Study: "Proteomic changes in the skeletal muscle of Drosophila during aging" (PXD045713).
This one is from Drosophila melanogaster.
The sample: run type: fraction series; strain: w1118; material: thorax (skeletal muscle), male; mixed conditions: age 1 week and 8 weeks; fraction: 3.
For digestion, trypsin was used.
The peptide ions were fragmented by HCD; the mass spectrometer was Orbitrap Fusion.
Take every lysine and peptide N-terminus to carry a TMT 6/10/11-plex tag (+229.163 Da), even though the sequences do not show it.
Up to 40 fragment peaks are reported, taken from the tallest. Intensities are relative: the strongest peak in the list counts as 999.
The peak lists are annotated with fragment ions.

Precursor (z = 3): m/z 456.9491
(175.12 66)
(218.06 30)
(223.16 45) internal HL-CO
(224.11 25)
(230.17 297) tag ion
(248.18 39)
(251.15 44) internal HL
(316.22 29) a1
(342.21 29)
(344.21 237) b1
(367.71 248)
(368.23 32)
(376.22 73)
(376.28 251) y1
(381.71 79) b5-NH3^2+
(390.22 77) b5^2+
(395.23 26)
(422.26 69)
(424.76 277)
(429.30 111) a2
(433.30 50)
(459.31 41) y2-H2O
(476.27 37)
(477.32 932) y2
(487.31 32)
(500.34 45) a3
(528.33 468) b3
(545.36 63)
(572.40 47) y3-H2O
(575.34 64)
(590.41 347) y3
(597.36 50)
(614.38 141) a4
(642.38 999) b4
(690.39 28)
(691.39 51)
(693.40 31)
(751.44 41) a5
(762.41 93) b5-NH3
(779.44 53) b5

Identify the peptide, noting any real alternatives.
NLANHLTK (99%)

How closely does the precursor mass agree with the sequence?
Compared with the calculated m/z (456.9503), the error amounts to -2.6 ppm.